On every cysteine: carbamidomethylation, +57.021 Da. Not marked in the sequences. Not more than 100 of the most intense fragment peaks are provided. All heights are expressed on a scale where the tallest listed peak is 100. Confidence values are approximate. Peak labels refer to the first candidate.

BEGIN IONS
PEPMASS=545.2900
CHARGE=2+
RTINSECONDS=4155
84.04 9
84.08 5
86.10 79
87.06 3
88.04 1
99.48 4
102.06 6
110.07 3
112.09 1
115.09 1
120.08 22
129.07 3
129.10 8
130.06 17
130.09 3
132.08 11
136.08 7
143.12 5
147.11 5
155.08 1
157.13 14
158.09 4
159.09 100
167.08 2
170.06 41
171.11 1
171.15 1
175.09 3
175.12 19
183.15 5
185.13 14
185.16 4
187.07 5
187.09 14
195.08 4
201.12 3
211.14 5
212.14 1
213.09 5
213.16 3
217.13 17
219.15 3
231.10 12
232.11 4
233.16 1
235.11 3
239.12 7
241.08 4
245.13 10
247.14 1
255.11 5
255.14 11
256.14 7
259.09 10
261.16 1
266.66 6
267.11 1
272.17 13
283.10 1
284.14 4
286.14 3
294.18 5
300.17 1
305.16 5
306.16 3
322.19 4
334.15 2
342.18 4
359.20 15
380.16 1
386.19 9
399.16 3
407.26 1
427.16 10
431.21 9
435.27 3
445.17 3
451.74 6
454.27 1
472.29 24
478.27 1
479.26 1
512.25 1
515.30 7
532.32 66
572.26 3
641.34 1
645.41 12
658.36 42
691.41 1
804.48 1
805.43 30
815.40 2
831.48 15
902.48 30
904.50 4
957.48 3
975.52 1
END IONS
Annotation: 159.09 [immonium W] | 86.10 [immonium L/I] | 532.32 [y4] | 120.08 [immonium F] | 175.12 [y1] | 831.48 [y6] | 272.17 [internal WL-CO] | 231.10 [a2] | 645.41 [y5] | 427.16 [b3-H2O] | 259.09 [b2] | 84.04 [immonium E-H2O] | 515.30 [y4-NH3] | 102.06 [a1] | 266.66 [y4++] | 183.15 [internal LP-CO] | 211.14 [internal LP] | 305.16 [y2-NH3] | 241.08 [b2-H2O] | 322.19 [y2] | 158.09 [y1-NH3] | 435.27 [y3] | 445.17 [b3] | 261.16 [internal LF] | 112.09 [immonium R-NH3] | 300.17 [internal WL] | 233.16 [internal LF-CO]
Assignment: EEWLPLFR
Certainty: 0.95
Runners-up: nothing close
PTMs: none
Chemical formula: C53H76N12O13
Precursor error: -0.0 ppm
Taxon: Phaeodactylum tricornutum
Order taken from the database: none

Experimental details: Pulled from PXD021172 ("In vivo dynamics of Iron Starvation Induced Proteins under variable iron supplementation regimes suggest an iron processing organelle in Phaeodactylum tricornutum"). Taxonomy: Phaeodactylum tricornutum. Sample conditions: material: cells. Enzyme used for proteolysis: trypsin. Instrument | Q Exactive Plus.